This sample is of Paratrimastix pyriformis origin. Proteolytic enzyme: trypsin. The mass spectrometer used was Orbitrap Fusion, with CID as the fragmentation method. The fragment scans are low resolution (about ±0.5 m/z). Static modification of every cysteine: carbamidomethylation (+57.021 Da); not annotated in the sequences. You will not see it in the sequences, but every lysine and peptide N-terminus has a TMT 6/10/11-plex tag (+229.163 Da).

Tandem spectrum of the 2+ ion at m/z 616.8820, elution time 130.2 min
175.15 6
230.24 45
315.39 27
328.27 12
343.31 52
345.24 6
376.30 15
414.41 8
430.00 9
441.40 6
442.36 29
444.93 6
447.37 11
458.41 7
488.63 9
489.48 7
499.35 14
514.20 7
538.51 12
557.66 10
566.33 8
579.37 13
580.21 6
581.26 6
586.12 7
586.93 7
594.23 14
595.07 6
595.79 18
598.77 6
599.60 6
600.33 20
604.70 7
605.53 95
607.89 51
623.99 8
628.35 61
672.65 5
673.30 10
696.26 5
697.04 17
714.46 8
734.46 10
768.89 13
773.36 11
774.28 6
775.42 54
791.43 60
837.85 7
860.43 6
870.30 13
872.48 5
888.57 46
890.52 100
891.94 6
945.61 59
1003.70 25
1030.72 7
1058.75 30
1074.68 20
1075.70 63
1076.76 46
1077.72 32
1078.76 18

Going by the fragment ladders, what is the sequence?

The precursor is at m/z 616.8820, its charge is 2+, and its neutral mass is 1231.749 Da.

From the C-terminus, the y series, with water plus one proton (19.018) as its origin:
y1 175.15: +156.13 = R
y3 345.24: +170.09 = possibly A + V, or G + L/I (order not shown)
y4 458.41: +113.17 = L/I
y5 605.53: +147.12 = F
y6 734.46: +128.93 = E
y7 791.43: +56.97 = G
y8 890.52: +99.09 = V
MH+ exceeds the last y ion by 342.24, corresponding to L/I with the terminal +229.16

b series from the N-terminal end, starting value H+ (1.007):
b1 343.31: +342.30 = L/I with the terminal +229.16
b2 442.36: +99.05 = V
b3 499.35: +56.99 = G
b4 628.35: +129.00 = E
b5 775.42: +147.07 = F
b6 888.57: +113.15 = L/I
b7 945.61: +57.04 = G
b8 1058.75: +113.14 = L/I
Mass difference, last b ion to MH+ minus H2O: 156.00 = R

Spectrum assigned to LVGEFLGLR (calc. 1231.749 Da). Note that the steps do not separate L from I.

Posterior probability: 99%
Ions assigned: 175.15: y1; 315.39: a1; 328.27: y3-17; 343.31: b1; 345.24: y3; 414.41: a2; 441.40: y4-17; 442.36: b2; 458.41: y4; 499.35: b3; 605.53: y5; 607.89: parent-18(2+); 628.35: b4; 734.46: y6; 773.36: y7-18; 774.28: y7-18 13C; 775.42: b5; 791.43: y7; 872.48: y8-18; 888.57: b6; 890.52: y8; 945.61: b7; 1030.72: a8; 1058.75: b8